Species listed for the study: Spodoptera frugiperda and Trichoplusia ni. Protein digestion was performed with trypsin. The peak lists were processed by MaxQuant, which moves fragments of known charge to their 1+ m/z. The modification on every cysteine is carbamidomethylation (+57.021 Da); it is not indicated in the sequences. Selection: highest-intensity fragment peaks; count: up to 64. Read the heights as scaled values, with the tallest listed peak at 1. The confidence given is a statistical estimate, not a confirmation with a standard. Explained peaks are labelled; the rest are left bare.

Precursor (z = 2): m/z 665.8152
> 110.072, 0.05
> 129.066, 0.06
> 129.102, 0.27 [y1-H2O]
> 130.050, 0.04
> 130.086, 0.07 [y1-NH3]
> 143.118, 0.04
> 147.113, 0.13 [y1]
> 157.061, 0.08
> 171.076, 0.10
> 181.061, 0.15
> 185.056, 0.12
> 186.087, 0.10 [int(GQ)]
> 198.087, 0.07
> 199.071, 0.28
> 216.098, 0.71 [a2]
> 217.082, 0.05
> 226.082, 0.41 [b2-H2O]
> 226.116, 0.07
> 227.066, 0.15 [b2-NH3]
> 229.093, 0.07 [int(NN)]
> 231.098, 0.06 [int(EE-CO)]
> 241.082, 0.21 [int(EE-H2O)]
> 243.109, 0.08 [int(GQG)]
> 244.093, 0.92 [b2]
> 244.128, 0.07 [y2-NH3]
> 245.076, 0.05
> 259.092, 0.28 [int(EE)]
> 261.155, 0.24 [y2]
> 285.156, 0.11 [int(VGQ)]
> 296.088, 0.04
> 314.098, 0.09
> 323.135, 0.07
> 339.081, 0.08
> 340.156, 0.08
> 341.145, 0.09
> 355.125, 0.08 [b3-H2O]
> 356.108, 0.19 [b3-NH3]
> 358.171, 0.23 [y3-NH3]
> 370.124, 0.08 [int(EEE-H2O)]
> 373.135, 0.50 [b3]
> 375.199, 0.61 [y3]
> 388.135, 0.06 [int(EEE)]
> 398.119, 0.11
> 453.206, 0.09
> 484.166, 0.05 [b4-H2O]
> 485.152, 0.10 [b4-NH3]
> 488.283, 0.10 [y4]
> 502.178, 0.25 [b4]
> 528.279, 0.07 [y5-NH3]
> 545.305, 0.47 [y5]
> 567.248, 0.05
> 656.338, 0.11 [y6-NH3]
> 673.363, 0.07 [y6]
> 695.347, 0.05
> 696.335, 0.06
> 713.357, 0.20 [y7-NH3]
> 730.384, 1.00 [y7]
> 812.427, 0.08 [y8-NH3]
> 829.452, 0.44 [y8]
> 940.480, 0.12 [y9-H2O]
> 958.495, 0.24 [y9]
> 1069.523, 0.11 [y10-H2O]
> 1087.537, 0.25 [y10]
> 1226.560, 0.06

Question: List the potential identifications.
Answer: NEEEVGQGINNK [secure, 99%]

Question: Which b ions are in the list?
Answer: b2, b3 and b4.

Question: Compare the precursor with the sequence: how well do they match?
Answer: Error -0.2 ppm vs. calculated m/z 665.8153.